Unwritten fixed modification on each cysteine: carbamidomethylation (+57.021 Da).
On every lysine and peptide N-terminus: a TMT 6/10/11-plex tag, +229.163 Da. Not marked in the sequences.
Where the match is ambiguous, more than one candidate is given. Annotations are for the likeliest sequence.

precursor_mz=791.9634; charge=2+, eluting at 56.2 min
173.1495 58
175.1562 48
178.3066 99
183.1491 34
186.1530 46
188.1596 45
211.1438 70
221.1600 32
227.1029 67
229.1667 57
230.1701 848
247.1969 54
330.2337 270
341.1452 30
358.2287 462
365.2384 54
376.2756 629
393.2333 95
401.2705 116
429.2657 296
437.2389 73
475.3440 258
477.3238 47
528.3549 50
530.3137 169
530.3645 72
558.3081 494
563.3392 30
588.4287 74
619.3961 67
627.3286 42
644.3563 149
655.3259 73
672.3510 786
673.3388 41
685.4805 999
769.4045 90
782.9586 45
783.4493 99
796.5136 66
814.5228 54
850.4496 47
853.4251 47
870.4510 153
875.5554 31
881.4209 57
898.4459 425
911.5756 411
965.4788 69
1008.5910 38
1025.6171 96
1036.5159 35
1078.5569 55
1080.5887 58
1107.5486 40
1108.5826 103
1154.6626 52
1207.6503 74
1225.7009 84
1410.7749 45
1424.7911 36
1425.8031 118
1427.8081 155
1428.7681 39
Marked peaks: y1 +K at 376.2756; y2 +V at 475.3440; y3 +L at 588.4287; y4 +P at 685.4805; y5 +E at 814.5228; y6 +P at 911.5756; y7 +N at 1025.6171; y8 +E at 1154.6626; y9 +A at 1225.7009; b1 +Q at 358.2287; b2 +A at 429.2657; b3 +E at 558.3081; b4 +N at 672.3510; b5 +P at 769.4045; b6 +E at 898.4459; b8 +PL at 1108.5826; b9 +V at 1207.6503; y5-H2O at 796.5136; y7-NH3 at 1008.5910; b4-NH3 at 655.3259; b6-NH3 at 881.4209; a1 at 330.2337; a2 at 401.2705; a3 at 530.3137; a4 at 644.3563; a6 at 870.4510; a8 at 1080.5887; precursor-H2O^2+ at 782.9586; precursor-NH3^2+ at 783.4493; internal PL-CO at 183.1491; internal PL at 211.1438; internal PE at 227.1029; internal ENP at 341.1452; internal PEPL at 437.2389; cleaved tag at 230.1701
Shortlist: {"QAENPEPLVK": 0.99}
PTMs: only the fixed ones | Chemical formula: C65[13C]8H121N15[15N]2O21 | Theoretical neutral mass: 1581.9132 Da | Explained intensity: 83% | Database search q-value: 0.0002 | Termini: one end was not made by the enzyme | Order not shown by the fragments: none

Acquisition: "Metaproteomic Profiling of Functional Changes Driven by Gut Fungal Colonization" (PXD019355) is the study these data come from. The sample was prepared from Mus musculus. Sample conditions: material: jejunal tissue. Digestion of the proteins employed trypsin. These are HCD spectra acquired on Orbitrap Fusion Lumos.